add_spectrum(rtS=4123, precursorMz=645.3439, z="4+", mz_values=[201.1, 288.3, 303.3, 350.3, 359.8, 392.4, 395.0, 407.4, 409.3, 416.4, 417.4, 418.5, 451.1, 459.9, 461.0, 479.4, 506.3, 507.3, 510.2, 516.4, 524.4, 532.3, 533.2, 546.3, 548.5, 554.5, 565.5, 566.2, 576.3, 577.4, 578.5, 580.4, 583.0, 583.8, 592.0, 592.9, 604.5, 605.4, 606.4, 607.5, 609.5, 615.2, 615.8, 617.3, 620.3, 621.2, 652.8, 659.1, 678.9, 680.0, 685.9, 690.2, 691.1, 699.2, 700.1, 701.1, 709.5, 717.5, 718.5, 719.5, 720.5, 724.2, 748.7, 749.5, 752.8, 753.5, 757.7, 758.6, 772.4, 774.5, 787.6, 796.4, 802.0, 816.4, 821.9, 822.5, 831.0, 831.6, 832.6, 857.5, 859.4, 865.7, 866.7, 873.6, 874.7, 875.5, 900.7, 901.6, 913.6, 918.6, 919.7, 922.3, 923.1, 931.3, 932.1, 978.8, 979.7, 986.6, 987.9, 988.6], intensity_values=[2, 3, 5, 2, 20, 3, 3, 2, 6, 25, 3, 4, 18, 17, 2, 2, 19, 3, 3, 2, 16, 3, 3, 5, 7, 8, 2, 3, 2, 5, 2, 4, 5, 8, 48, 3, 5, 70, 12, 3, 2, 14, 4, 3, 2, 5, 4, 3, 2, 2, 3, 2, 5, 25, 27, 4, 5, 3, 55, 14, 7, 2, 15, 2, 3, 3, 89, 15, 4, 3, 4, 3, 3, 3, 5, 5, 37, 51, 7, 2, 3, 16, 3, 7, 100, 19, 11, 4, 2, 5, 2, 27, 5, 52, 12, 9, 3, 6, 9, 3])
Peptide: [+304.2054]-SNVLLSFDDTPEK[+304.2054]DSFR
Confidence: 99%
Modified residues: an iTRAQ 8-plex tag on the N-terminus and an iTRAQ 8-plex tag on K13
Formula: C100[13C]14H180N28[15N]2O37
Monoisotopic mass: 2577.3536 Da
Mass error: -2.8 ppm
Share of listed intensity explained: 72%
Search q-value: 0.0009
Source protein: TSC complex subunit 2 (Tsc2, A0A0G2JSL4)
Measured neutral mass: 2577.346 Da
Order not shown by the fragments: D9-T10, P11-K13, S15-R17
Assigned peaks: [(409.3, "y3"), (524.4, "y4"), (592.0, "y7^2"), (700.1, "y9^2"), (757.7, "y10^2"), (831.0, "y11^2"), (554.5, "y11^3"), (874.7, "y12^2"), (931.3, "y13^2"), (987.9, "y14^2"), (392.4, "b1"), (506.3, "b2"), (605.4, "b3"), (718.5, "b4"), (359.8, "b4^2"), (831.6, "b5"), (416.4, "b5^2"), (918.6, "b6"), (459.9, "b6^2"), (699.2, "b10^2"), (748.7, "y10-H2O^2"), (865.7, "y12-H2O^2"), (922.3, "y13-H2O^2"), (978.8, "y14-H2O^2"), (900.7, "b6-H2O"), (577.4, "a3"), (606.4, "b3 isotope"), (719.5, "b4 isotope"), (832.6, "b5 isotope"), (919.7, "b6 isotope")]

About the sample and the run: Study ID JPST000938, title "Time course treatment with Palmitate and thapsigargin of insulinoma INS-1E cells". Source species: Rattus rattus. Conditions of this sample: material: INS-1E insulinoma cells; strain: INS-1E. Digestion: trypsin. MS/MS on LTQ Orbitrap Velos, fragmentation by CID. Fragment masses are of low resolution, good to about 0.5 m/z.